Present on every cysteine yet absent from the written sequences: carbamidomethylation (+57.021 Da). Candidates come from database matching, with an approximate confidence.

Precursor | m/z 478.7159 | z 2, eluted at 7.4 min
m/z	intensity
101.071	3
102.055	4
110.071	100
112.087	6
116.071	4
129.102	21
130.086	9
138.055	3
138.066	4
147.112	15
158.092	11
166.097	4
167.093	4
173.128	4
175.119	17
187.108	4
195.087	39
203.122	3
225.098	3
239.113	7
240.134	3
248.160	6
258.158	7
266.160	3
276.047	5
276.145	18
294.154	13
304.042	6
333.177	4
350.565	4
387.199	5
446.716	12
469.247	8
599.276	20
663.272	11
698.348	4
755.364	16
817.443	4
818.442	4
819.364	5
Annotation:
175.119,y1+ +R
663.272,y5+
819.364,y7+ +GV
195.087,b2+ +HG
294.154,b3+ +V
158.092,y1-NH3+
258.158,y2-CH4SO+
387.199,y3-CH4SO+
599.276,y5-CH4SO+
698.348,y6-CH4SO+
755.364,y7-CH4SO+
276.145,b3-H2O+
167.093,a2+
266.160,a3+
446.716,p-CH4SO++
102.055,imm(E)
110.071,imm(H)
112.087,imm(R-NH3)
Hits:
#1 HGVPDEM[Oxidation]R, probability 0.99
Mods: oxidation on M7
Molecular formula: C38H61N13O14S
Monoisotopic mass: 955.4182 Da
Precursor mass error: -1.0 ppm
Precursor neutral mass: 955.417 Da
Order not fixed by the main ion series: P4-M7

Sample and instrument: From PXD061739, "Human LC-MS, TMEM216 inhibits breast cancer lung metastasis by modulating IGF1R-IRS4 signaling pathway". Sample origin: Homo sapiens. Anti-Flag affinity purification from Flag-TMEM216 293FT cell extracts, SDS-PAGE with Coomassie staining, band excision, trypsin digestion, nanoLC-MS/MS on Q Exactive, MASCOT search. Proteins were digested with trypsin. Instrument: Q Exactive; fragmentation: HCD.